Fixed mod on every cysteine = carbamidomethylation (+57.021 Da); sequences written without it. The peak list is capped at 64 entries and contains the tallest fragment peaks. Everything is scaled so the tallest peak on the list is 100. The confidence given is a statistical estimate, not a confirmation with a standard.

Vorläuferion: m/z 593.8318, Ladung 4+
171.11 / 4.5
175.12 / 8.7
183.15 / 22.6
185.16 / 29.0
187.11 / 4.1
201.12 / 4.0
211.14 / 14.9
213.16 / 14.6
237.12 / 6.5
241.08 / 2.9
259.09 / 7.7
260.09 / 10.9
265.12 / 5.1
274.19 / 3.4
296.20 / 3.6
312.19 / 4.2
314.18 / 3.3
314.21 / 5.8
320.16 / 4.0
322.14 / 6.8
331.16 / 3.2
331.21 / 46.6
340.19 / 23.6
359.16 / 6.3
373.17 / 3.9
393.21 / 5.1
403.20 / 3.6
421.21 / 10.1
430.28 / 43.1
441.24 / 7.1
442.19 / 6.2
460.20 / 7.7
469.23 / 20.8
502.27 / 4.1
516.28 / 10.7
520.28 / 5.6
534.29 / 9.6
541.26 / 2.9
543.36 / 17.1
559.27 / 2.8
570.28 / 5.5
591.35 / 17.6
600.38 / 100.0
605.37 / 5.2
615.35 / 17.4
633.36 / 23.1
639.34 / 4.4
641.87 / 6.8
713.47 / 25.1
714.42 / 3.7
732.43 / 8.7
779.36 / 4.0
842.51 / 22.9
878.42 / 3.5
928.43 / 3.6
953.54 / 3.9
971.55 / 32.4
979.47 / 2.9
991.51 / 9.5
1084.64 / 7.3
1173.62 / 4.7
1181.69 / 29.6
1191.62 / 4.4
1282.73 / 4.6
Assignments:
m/z 175.12: y1+ +R
m/z 274.19: y2+ +V
m/z 331.21: y3+ +G
m/z 430.28: y4+ +V
m/z 543.36: y5+ +L
m/z 600.38: y6+ +G
m/z 713.47: y7+ +I
m/z 842.51: y8+ +E
m/z 971.55: y9+ +E
m/z 1084.64: y10+ +I
m/z 1181.69: y11+ +P
m/z 591.35: y11++
m/z 1282.73: y12+ +T
m/z 641.87: y12++
m/z 213.16: b2+ +LV
m/z 314.21: b3+ +T
m/z 534.29: b5+ +YG
m/z 633.36: b6+ +V
m/z 732.43: b7+ +V
m/z 991.51: b10+ +SGD
m/z 1191.62: b12+ +VT
m/z 314.18: y3-NH3+
m/z 953.54: y9-H2O+
m/z 296.20: b3-H2O+
m/z 516.28: b5-H2O+
m/z 615.35: b6-H2O+
m/z 714.42: b7-H2O+
m/z 1173.62: b12-H2O+
m/z 185.16: a2+
m/z 605.37: a6+
m/z 171.11: internal IG
m/z 183.15: internal PI-CO
m/z 187.11: internal VS
m/z 201.12: internal VT
m/z 211.14: internal PI
m/z 237.12: internal TY-CO
m/z 241.08: internal EE-H2O
m/z 259.09: internal EE
m/z 260.09: internal SGD
m/z 265.12: internal TY
m/z 312.19: internal TPI
m/z 320.16: internal YGV
m/z 322.14: internal TYG
m/z 340.19: internal PIE
m/z 359.16: internal VSGD
m/z 373.17: internal GDVT
m/z 421.21: internal VTYG
m/z 441.24: internal TPIE
m/z 469.23: internal PIEE
m/z 639.34: internal PIEEIG
Peptide: LVTYGVVSGDVTPIEEIGLVGVR (prob. 99%)
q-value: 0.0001 | Protein: Allophycocyanin alpha chain (apcA, Q01951) | Residues: 91-113 | Species: Synechocystis sp. | Precursor neutral mass: 2371.298 Da | Stretches of unproven order: L1-V2, Y4-G5, S8-D10

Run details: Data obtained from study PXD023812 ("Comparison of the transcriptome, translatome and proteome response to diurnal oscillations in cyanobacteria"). In terms of species, the sample is from Synechocystis sp. PCC 6803 substr. GT-I. Experimental condition: strain: PCC 6803 substrain GT-I; material: cells; medium: BG-11; setting: turbidostat photobioreactor, artificial day-night light regime, 7% CO2. Proteins were digested with trypsin. How were the spectra acquired? On Q Exactive HF, using HCD.